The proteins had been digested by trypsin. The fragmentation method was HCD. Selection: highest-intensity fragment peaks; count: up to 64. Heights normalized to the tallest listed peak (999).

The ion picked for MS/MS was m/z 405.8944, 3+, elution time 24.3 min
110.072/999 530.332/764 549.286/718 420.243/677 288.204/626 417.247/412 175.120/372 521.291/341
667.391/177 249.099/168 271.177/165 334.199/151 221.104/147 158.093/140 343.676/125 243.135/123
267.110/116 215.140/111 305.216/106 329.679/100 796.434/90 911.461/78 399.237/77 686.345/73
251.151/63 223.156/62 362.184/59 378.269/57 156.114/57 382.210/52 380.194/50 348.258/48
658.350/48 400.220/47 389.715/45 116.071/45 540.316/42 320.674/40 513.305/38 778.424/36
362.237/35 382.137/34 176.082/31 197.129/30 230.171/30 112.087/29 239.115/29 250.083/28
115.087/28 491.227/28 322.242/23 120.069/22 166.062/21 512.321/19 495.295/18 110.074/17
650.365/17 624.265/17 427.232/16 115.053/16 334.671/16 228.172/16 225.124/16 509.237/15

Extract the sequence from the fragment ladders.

The uncharged mass of the precursor at m/z 405.8944 (3+) is 1214.661 Da.

From the C-terminus, the y series, with water plus one proton (19.018) as its origin:
y1 175.120: +156.102 = R
y2 288.204: +113.084 = L/I
y3 417.247: +129.043 = E
y4 530.332: +113.085 = L/I
y5 667.391: +137.059 = H
y6 796.434: +129.043 = E
Interval from the last y ion to the full peptide (MH+): 419.23 = D with the terminal +304.21

b series, N-terminal end first, starting from the mass of a proton (1.007):
b1 420.243: +419.236 = D with the terminal +304.21
b2 549.286: +129.043 = E
b3 686.345: +137.059 = H

Match = (tmtpro)-DEHLELR, mass (calc.) = 1214.658 Da. Note that the steps do not separate L from I.

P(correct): 99%
Ions assigned: Imm-H = 110.072; y4 = 530.332; b2 = 549.286; b1 = 420.243; y2 = 288.204; y3 = 417.247; y1 = 175.120; a2 = 521.291; y5 = 667.391; internal EH-H2O = 249.099; y2-NH3 = 271.177; y5++ = 334.199; y1-NH3 = 158.093; b3++ = 343.676; internal LE = 243.135; internal EH = 267.110; internal LE-CO = 215.140; tag ion = 305.216; y6 = 796.434; y3-H2O = 399.237; b3 = 686.345; internal HL = 251.151; internal HL-CO = 223.156; internal EHL-H2O = 362.184; internal EHL = 380.194; a3 = 658.350; b4++ = 400.220; y6-H2O++ = 389.715; y4-NH3 = 513.305; y6-H2O = 778.424; Imm-R-NH3 = 112.087; internal EH-CO = 239.115; y4-H2O = 512.321; y5-NH3 = 650.365; b3-H2O++ = 334.671; internal LE-H2O = 225.124; internal EHLE = 509.237